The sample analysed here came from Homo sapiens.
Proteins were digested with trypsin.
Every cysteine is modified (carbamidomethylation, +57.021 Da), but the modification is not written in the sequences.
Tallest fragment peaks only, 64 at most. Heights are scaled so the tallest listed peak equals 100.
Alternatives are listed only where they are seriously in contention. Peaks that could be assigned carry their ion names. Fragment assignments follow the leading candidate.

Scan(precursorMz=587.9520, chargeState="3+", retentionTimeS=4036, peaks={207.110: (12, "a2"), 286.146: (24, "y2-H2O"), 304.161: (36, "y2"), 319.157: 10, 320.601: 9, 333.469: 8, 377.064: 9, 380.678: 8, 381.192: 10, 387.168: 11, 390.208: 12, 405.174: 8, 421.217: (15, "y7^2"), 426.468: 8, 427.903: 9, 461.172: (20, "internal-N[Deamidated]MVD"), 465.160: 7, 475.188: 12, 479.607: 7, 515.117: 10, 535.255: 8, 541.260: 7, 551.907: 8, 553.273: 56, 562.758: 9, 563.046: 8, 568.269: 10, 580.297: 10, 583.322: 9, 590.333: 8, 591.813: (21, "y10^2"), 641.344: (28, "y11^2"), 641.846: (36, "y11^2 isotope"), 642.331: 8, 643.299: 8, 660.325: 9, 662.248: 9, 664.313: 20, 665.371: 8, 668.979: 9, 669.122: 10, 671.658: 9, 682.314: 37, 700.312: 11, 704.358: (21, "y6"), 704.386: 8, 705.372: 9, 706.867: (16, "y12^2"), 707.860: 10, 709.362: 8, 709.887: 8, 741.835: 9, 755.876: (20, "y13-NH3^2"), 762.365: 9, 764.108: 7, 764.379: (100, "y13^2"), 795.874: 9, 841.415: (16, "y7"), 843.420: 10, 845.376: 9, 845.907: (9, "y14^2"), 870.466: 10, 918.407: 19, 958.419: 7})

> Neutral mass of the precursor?
Applying (m/z − 1.00728) × 3 yields 1760.834 Da.

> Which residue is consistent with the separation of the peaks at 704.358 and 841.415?
The residue mass of histidine (H) is 137.059, which matches the gap of 137.057.

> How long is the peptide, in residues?
Residue count: 15.

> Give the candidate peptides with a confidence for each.
AYN[Deamidated]MVDIIHSVVDER
Certainty: 0.99

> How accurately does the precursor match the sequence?
Theoretical m/z = 587.9541, thus error = -3.5 ppm.